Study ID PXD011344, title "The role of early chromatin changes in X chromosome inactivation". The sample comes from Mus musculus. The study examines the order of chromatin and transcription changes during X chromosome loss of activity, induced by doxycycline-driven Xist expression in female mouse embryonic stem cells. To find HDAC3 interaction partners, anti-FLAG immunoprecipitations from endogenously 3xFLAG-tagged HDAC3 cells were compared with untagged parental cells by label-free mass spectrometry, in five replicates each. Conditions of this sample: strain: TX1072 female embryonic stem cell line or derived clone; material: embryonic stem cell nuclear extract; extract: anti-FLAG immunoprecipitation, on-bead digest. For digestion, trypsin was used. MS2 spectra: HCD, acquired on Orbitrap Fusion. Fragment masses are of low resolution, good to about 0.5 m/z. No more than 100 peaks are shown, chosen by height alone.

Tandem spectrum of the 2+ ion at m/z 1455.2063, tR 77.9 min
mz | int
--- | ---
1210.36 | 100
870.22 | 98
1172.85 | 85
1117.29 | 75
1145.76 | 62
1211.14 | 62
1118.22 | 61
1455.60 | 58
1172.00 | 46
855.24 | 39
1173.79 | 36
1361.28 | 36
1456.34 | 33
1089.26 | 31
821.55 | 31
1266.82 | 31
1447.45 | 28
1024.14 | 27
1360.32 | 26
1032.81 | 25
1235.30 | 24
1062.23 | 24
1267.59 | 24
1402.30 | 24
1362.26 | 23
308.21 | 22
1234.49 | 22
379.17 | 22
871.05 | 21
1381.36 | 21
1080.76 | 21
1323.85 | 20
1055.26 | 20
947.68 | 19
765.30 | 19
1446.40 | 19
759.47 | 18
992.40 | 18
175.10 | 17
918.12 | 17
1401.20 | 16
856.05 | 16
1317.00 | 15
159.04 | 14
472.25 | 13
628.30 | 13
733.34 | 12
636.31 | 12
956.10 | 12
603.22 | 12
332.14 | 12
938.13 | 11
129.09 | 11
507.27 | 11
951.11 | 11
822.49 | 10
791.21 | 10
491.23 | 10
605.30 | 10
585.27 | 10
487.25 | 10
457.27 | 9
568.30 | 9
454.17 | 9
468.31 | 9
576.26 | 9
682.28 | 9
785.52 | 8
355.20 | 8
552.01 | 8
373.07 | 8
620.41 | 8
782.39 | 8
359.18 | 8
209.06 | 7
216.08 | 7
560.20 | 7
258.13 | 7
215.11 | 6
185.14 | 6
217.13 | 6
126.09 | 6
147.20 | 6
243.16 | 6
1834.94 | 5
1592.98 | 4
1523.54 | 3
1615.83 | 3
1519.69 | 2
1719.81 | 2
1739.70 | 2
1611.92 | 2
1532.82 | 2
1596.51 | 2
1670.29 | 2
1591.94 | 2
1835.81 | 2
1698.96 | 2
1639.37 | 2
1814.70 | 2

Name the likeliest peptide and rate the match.
VAHAKEENLSMHQMLDQTLLELNNM 99%

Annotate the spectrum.
491.23 y4, 620.41 y5 +E, 733.34 y6 +L, 947.68 y8 +TL, 308.21 b3 +VAH, 379.17 b4 +A, 507.27 b5 +K, 636.31 b6 +E, 765.30 b7 +E, 992.40 b9 +NL, 1719.81 b15, 1834.94 b16 +D, 918.12 b16(2+), 1089.26 b19(2+) +QTL, 1145.76 b20(2+) +L, 1323.85 b23(2+) +ELN, 603.22 y5-NH3, 1361.28 y23-H2O(2+), 1210.36 b11 or b21(2+), 1446.40 precursor-H2O(2+), 1835.81 b16 13C

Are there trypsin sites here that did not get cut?
1 found, after K5.

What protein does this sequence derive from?
Isoform 2 of Tropomyosin alpha-1 chain (Tpm1, P58771-2), residues 260 to 284; it is shared, with other genes numbering 2.

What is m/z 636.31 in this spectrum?
That peak, m/z 636.31, is b6: the first 6 residues (VAHAKE), charge 1+.